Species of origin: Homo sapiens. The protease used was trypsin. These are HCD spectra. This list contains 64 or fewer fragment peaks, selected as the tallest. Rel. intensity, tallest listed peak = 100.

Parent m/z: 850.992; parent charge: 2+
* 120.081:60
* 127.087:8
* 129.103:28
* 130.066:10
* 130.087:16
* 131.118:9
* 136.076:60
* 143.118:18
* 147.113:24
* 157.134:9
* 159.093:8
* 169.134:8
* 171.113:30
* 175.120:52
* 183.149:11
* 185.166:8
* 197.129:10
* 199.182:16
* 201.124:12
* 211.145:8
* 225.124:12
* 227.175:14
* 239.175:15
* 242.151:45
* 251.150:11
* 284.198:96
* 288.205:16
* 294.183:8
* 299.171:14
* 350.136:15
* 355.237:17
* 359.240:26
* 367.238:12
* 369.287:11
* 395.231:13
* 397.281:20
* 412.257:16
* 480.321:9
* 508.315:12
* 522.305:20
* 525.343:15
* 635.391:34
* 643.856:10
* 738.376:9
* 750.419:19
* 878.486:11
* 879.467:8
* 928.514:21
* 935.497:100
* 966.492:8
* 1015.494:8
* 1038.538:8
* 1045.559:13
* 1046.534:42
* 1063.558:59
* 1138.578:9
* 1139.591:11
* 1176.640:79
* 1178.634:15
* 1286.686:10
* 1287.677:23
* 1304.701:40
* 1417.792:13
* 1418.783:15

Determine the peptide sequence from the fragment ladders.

The neutral mass calculated from the precursor m/z 850.992 and charge 2+ is 1699.969 Da.

We read the y series from the C-terminus, starting from water plus a proton (19.018):
y1 175.120: +156.102 = R
y2 288.205: +113.085 = L/I
y3 359.240: +71.035 = A
y4 522.305: +163.065 = Y
y5 635.391: +113.086 = L/I
y6 750.419: +115.028 = D
y7 878.486: +128.067 = Q
y8 935.497: +57.011 = G
y9 1063.558: +128.061 = Q
y10 1176.640: +113.082 = L/I
y11 1304.701: +128.061 = Q
y12 1417.792: +113.091 = L/I
MH+ exceeds the last y ion by 283.18, corresponding to an unassigned stretch

b ladder, starting at 1.007 for a proton, read from the N-terminus:
b2 171.113: +170.106 = maybe A + V, or G + L/I; order not shown
b3 284.198: +113.085 = L/I
b4 397.281: +113.083 = L/I
b5 525.343: +128.062 = Q

So far the sequence reads [170.106 Da]LLQLQGQDLYALR, with masses in place of the unread parts. Leu and Ile weigh the same, so both are written L.

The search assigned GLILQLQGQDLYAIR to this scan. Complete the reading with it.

Gap 170.106 -> GL (170.106)
Total: 1699.962 Da calculated, 1699.969 Da from the precursor.

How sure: 99%
Peak labels: [(136.076, "imm Y"), (143.118, "a2"), (171.113, "b2"), (175.120, "y1"), (199.182, "int. LI-CO"), (227.175, "int. LI"), (242.151, "int. LQ"), (284.198, "b3"), (288.205, "y2"), (299.171, "int. LQG"), (355.237, "int. ILQ"), (359.240, "y3"), (369.287, "a4"), (397.281, "b4"), (508.315, "b5-NH3"), (522.305, "y4"), (525.343, "b5"), (635.391, "y5"), (643.856, "y11-H2O 2+"), (750.419, "y6"), (878.486, "y7"), (935.497, "y8"), (1046.534, "y9-NH3"), (1063.558, "y9"), (1176.640, "y10"), (1286.686, "y11-H2O"), (1287.677, "y11-NH3"), (1304.701, "y11"), (1417.792, "y12")]